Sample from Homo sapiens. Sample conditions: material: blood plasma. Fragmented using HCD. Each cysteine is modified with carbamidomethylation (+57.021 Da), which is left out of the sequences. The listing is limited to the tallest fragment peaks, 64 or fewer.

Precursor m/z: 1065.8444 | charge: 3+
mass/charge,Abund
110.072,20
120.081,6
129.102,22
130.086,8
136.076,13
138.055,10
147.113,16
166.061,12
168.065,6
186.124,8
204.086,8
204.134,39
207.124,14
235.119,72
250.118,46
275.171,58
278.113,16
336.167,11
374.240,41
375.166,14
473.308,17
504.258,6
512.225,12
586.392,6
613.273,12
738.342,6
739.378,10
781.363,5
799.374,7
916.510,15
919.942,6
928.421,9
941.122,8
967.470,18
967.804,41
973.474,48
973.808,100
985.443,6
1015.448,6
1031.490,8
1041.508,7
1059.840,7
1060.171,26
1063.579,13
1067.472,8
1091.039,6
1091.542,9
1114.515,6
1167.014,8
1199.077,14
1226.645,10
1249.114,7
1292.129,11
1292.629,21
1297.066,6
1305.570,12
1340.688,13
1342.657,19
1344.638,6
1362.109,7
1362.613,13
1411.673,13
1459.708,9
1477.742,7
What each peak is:
- y1+, 147.11
- y2+, 204.13
- y3+, 275.17
- y4+, 374.24
- y5+, 473.31
- y6+, 586.39
- y10+, 916.51
- y11+, 1063.58
- y12+, 1226.65
- y13+, 1340.69
- y14+, 1477.74
- y14++, 739.38
- y19++, 1041.51
- y20++, 1091.04
- y22++, 1199.08
- y24++, 1292.13
- y25++, 1342.66
- y26+++, 941.12
- y27++, 1459.71
- y27+++, 973.47
- b2+, 278.11
- b3+, 375.17
- b4+, 512.23
- b5+, 613.27
- b7+, 799.37
- b9+, 1015.45
- b10+, 1114.52
- b16++, 928.42
- b17++, 985.44
- b23++, 1305.57
- b24++, 1362.11
- y1-H2O+, 129.10
- y1-NH3+, 130.09
- y2-H2O+, 186.12
- b7-H2O+, 781.36
- a2+, 250.12
- precursor-H2O+++, 1059.84
- precursor-NH3+++, 1060.17
- internal-PH-CO, 207.12
- internal-PH, 235.12
- internal-PHT, 336.17
- Imm-H, 110.07
- Imm-F, 120.08
- Imm-Y, 136.08
- y27+++ M+1, 973.81
- y20++ M+1, 1091.54
- y24++ M+1, 1292.63
- b24++ M+1, 1362.61
ID: NYPHTSVTDVTQNNFHNYFGGSEIVVAGK
ID confidence: 99%
Mods: none; Mass error: +1.8 ppm; From protein: Inter-alpha-trypsin inhibitor heavy chain H2 (ITIH2, P19823)